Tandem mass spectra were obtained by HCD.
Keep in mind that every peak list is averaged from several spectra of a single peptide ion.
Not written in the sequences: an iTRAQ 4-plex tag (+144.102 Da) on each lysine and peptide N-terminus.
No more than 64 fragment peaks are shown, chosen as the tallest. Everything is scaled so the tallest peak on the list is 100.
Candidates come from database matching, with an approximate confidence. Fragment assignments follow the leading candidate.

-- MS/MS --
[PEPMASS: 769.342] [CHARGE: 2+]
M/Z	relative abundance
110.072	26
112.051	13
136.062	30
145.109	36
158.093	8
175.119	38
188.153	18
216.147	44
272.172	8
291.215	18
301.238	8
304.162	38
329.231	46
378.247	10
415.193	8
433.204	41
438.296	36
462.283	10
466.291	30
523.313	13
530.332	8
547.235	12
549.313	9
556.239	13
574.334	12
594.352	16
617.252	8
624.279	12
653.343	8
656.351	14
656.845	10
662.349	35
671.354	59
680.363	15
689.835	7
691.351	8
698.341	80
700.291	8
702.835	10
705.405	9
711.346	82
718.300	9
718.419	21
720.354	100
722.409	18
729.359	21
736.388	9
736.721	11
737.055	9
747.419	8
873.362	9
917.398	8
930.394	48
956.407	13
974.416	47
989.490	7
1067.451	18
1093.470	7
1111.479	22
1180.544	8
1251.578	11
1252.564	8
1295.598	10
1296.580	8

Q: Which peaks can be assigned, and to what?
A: 175.119 (y(1)) | 304.162 (y(2)) | 433.204 (y(3)) | 216.147 (b(1)) | 329.231 (b(2)) | 466.291 (b(3)) | 523.313 (b(4)) | 594.352 (b(5)) | 722.409 (b(6)) | 158.093 (y(1)-NH3) | 415.193 (y(3)-H2O) | 617.252 (y(5)-H3PO4) | 718.300 (y(6)-H3PO4) | 917.398 (y(8)-H3PO4) | 974.416 (y(9)-H3PO4) | 1111.479 (y(10)-H3PO4) | 556.239 (y(10)-H3PO4²⁺) | 188.153 (a(1)) | 301.238 (a(2)) | 438.296 (a(3)) | 720.354 (p-H3PO4²⁺) | 110.072 (immonium H) | 145.109 (tag ion)

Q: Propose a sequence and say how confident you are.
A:
1) ALHGAQTS(ph)DEER	90%
2) ALHGAQT(ph)SDEER	5%

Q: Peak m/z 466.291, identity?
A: The peak at m/z 466.291 comes from b(3), that is, the first 3 residues (ALH), charge 1+.

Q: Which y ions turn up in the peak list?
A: y1, y2 and y3.

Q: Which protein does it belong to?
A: SRA stem-loop-interacting RNA-binding protein, mitochondrial (Slirp, Q9D8T7), residues 98 to 109.